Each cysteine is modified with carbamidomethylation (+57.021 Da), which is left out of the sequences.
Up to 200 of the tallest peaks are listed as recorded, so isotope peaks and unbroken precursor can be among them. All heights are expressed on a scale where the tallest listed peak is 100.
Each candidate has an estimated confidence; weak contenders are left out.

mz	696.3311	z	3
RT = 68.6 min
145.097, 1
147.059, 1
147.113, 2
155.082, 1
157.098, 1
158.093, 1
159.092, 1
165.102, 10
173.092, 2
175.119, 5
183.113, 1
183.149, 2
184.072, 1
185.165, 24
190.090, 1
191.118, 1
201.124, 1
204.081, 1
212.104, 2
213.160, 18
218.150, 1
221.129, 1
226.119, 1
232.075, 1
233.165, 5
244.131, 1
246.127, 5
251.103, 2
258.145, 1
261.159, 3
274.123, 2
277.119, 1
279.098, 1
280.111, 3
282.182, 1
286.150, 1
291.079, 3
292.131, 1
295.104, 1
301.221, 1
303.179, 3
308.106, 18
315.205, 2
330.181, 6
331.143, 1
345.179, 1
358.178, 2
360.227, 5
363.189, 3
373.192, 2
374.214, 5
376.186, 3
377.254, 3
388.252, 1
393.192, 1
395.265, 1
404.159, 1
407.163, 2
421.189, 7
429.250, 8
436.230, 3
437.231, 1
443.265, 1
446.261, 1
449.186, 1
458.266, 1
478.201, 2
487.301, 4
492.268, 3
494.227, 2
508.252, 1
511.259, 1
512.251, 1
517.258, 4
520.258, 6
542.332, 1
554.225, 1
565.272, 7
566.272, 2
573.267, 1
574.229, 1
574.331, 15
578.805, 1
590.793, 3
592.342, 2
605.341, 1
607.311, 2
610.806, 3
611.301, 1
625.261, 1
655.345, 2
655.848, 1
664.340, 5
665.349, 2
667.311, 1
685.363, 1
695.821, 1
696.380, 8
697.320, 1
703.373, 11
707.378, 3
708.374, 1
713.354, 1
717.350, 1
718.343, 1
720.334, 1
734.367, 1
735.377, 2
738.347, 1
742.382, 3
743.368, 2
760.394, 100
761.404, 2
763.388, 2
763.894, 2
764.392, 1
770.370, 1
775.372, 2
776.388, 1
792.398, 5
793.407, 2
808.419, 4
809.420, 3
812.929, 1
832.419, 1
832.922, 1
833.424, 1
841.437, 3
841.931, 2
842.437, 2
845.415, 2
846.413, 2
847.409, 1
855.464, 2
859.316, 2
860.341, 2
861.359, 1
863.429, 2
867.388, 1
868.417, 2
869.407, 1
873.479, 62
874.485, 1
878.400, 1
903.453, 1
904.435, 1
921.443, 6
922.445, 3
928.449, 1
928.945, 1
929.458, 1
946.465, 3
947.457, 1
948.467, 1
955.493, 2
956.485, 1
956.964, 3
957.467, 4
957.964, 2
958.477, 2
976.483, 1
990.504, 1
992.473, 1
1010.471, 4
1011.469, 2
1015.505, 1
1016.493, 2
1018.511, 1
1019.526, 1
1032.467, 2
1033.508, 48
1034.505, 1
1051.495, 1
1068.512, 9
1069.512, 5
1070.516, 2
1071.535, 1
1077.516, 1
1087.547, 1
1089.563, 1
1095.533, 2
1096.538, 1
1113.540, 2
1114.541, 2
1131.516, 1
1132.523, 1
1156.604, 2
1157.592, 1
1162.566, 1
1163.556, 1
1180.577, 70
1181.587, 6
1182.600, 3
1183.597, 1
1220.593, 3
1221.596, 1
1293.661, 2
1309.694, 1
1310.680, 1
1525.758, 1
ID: IFDYQAEPIM[Oxidation]QQLMSEK
Probability correct: 90%
Could also be: -
Modified residues: oxidation on M10; Elemental formula: C92H143N21O30S2; Monoisotopic mass: 2085.9751 Da; Precursor error: -1.7 ppm; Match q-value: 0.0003; Protein's organism: Segatella baroniae
Ion assignments: y1 +K at 147.113 | y3 +SE at 363.189 | y4 +M at 494.227 | y5 +L at 607.311 | y6 +Q at 735.377 | y7 +Q at 863.429 | y8 +M[Oxidation] at 1010.471 | y10 +PI at 1220.593 | y10(2+) at 610.806 | b2 +IF at 261.159 | b3 +D at 376.186 | b5 +YQ at 667.311 | b6 +A at 738.347 | b7 +E at 867.388 | b9 +PI at 1077.516 | y2-18 at 258.145 | y3-18 at 345.179 | y3-18(2+) at 173.092 | y6-17 at 718.343 | y7-18 at 845.415 | y8-64 at 946.465 | y10-64 at 1156.604 | y10-64(2+) at 578.805 | b3-18 at 358.178 | b6-18 at 720.334 | a2 at 233.165 | y8 M+1 at 1011.469 | y10 M+1 at 1221.596
Probable co-eluting peptide: VIFCIGESLAQR (2+), giving y1 at 175.119 | b2 at 213.160 | y2 at 303.179 | b3 at 360.227 | y3 at 374.214 | y4 at 487.301 | b4 at 520.258 | y5 at 574.331 | y6 at 703.373 | y7 at 760.394 | y8 at 873.479 | b9 at 1019.526 | y9 at 1033.508 | y10 at 1180.577 | y11 at 1293.661

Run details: Derived from Segatella baroniae B14. Sample details: strain: B14; material: cells; medium: M2-B. enzyme=trypsin. Spectra from Q Exactive HF, fragmentation method HCD.